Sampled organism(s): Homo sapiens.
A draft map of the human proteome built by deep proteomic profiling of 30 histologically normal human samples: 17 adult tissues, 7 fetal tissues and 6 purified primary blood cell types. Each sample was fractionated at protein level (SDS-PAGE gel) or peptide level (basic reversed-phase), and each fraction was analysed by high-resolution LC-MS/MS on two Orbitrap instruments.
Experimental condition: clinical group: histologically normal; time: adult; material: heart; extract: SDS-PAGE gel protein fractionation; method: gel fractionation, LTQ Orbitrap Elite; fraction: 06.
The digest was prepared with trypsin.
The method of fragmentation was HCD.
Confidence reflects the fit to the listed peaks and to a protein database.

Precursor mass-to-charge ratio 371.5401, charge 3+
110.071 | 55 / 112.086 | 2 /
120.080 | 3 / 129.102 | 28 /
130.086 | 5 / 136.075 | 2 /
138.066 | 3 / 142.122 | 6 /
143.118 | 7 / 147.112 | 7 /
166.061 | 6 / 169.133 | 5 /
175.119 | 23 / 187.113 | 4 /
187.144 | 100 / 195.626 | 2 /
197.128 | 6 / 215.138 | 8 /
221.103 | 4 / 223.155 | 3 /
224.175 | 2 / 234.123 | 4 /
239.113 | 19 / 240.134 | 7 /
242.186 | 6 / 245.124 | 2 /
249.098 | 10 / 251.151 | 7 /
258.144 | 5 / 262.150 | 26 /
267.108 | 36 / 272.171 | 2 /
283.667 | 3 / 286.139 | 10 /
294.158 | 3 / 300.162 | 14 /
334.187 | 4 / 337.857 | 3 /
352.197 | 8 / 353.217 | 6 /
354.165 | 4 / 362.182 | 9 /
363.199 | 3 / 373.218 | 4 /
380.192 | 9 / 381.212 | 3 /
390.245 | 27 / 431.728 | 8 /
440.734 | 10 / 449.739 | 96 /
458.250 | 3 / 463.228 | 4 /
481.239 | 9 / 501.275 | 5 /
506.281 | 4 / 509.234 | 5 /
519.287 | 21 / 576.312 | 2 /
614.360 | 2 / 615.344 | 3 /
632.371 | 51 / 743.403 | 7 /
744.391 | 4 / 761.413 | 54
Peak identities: 110.071 [imm(H)] | 112.086 [imm(R-NH3)] | 175.119 [y1] | 187.113 [y3-NH3++] | 187.144 [a2] | 195.626 [y3++] | 197.128 [b2-H2O] | 215.138 [b2] | 223.155 [int. IH-CO] | 239.113 [int. HE-CO] | 240.134 [int. EK-H2O] | 245.124 [y2-NH3] | 249.098 [int. HE-H2O] | 251.151 [int. IH] | 258.144 [int. EK] | 262.150 [y2] | 267.108 [int. HE] | 300.162 [y7+++] | 334.187 [b3-H2O] | 337.857 [y8+++] | 352.197 [b3] | 362.182 [int. IHE-H2O] | 373.218 [y3-NH3] | 380.192 [int. IHE] | 381.212 [y6++] | 390.245 [y3] | 440.734 [y7-H2O++] | 449.739 [y7++] | 463.228 [b4-H2O] | 481.239 [b4] | 501.275 [y4-H2O] | 506.281 [y8++] | 509.234 [int. HELE] | 519.287 [y4] | 576.312 [b5-H2O] | 614.360 [y5-H2O] | 615.344 [y5-NH3] | 632.371 [y5] | 743.403 [y6-H2O] | 744.391 [y6-NH3] | 761.413 [y6]
Assignment: TIHELEKSR (confidence 99%)
Modifications: none
Calculated monoisotopic mass: 1111.5986 Da
Explained intensity: 84%
Source protein: Myosin-3 (MYH3, P11055)
Species: Homo sapiens